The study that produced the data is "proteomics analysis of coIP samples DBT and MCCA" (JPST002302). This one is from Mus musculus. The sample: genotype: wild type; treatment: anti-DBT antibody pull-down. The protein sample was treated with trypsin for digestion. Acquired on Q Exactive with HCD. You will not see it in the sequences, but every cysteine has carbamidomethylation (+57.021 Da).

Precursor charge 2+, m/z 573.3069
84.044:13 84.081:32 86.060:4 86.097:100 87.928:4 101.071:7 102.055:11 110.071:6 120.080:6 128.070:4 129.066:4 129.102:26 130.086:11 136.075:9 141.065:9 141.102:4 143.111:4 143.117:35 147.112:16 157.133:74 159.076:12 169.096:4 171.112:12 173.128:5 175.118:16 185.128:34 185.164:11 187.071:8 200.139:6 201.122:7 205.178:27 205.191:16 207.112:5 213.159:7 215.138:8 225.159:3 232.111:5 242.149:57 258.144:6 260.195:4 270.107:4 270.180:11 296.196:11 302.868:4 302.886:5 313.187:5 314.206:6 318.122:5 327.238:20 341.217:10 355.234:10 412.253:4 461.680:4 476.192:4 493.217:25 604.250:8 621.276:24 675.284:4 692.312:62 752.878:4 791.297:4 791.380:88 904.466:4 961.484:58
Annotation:
84.044: immonium Q-NH3
86.097: immonium L/I
101.071: immonium Q
141.065: int GT-H2O
143.117: int IG-CO
157.133: a2
159.076: int GT
171.112: int IG
175.118: y1
185.128: b2
185.164: int IV-CO
213.159: int IV
242.149: b3
270.180: int GIV
318.122: y2-NH3
327.238: a4
341.217: int GIVA
355.234: b4
412.253: int IVAQ
476.192: y4-NH3
493.217: y4
604.250: y5-NH3
621.276: y5
675.284: y6-NH3
692.312: y6
791.380: y7
904.466: y8
961.484: y9
Possible sequences:
* AIGIVAQGTCR - near certain
Calculated monoisotopic mass: 1144.6023 Da
Matched intensity: 71%
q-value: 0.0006
Protein match: Obscurin (Obscn, A2AAJ9)
Taxon: Mus musculus
Precursor neutral mass: 1144.599 Da